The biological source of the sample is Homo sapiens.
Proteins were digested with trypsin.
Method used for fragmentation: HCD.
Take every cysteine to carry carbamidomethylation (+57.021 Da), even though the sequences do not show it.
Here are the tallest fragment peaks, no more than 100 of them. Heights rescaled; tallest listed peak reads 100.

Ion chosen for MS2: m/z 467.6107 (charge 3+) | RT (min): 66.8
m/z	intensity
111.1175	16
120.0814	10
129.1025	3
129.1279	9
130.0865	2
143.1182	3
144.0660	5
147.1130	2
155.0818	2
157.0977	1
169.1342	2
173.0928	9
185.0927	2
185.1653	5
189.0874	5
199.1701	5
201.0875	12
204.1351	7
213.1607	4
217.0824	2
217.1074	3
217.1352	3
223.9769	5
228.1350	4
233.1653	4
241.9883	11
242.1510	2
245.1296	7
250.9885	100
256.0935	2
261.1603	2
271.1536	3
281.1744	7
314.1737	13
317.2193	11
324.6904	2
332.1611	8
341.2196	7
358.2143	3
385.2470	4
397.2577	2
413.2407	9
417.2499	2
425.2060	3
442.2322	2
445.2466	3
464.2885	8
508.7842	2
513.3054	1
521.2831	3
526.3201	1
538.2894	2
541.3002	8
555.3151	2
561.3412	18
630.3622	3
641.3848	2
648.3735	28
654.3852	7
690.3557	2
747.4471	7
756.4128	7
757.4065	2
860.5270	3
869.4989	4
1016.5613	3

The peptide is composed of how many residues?
Length: 13 residues.

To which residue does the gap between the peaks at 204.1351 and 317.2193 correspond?
Here the gap is 113.0842, a match for leucine or isoleucine (L/I) with its residue mass of 113.0841.

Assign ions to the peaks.
147.1130 -> y1 +K | 204.1351 -> y2 +G | 317.2193 -> y3 +L | 464.2885 -> y4 +F | 561.3412 -> y5 +P | 281.1744 -> y5++ | 648.3735 -> y6 +S | 324.6904 -> y6++ | 747.4471 -> y7 +V | 860.5270 -> y8 +L | 201.0875 -> b2 +AE | 314.1737 -> b3 +L | 413.2407 -> b4 +V | 541.3002 -> b5 +Q | 654.3852 -> b6 +L | 129.1025 -> y1-H2O | 130.0865 -> y1-NH3 | 630.3622 -> y6-H2O | 173.0928 -> a2 | 385.2470 -> a4 | 513.3054 -> a5 | 332.1611 -> int SPF | 341.2196 -> int LVQ | 358.2143 -> int PFL | 445.2466 -> int SPFL | 120.0814 -> immonium F

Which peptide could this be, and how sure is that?
AELVQLVSPFLGK (almost certain, 99%)

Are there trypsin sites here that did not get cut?
No.